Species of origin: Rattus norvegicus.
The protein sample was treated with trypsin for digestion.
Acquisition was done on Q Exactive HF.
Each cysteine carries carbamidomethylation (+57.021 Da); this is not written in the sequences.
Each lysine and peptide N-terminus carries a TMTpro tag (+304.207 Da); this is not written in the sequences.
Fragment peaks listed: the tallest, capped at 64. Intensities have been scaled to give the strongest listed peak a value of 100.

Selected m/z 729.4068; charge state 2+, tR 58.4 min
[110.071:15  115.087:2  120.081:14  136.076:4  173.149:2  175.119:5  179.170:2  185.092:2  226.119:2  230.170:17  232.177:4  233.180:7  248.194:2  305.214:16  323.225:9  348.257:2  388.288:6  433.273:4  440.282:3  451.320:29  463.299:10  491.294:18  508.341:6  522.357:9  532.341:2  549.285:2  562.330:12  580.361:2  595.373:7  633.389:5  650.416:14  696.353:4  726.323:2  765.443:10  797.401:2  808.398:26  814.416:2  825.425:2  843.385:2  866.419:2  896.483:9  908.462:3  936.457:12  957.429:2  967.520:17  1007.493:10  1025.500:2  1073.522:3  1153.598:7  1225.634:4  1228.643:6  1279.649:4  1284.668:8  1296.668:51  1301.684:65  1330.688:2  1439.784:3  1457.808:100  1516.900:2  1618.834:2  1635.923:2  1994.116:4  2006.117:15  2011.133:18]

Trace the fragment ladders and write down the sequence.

Precursor m/z 729.4068 at 2+ works out to 1456.799 Da neutral mass.

y ladder, read from the C-terminal end, beginning with water plus a proton (19.018):
y1 451.320: +432.302 = K(+304.21)
y2 522.357: +71.037 = A
y3 650.416: +128.059 = Q
y4 765.443: +115.027 = D
y5 896.483: +131.040 = M
y6 967.520: +71.037 = A
Delta (MH+ - last y): 490.29 = W with the terminal +304.21

b series (read from the N-terminus; start 1.007, a proton):
b1 491.294: +490.287 = W with the terminal +304.21
b2 562.330: +71.036 = A
b4 808.398: +246.068 = tentatively D + M, order unknown
b5 936.457: +128.059 = Q
b6 1007.493: +71.036 = A
Remainder from the last b ion to MH+ minus water: 432.30 = K(+304.21)

It matches WAMDQAK, which is 1456.799 Da by calculation.

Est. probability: 99%
Fragment annotation:
  305.214 whole tag
  451.320 y1
  463.299 a1
  491.294 b1
  522.357 y2
  562.330 b2
  633.389 y3-NH3
  650.416 y3
  765.443 y4
  808.398 b4
  896.483 y5
  908.462 a5
  936.457 b5
  967.520 y6
  1007.493 b6
  1457.808 parent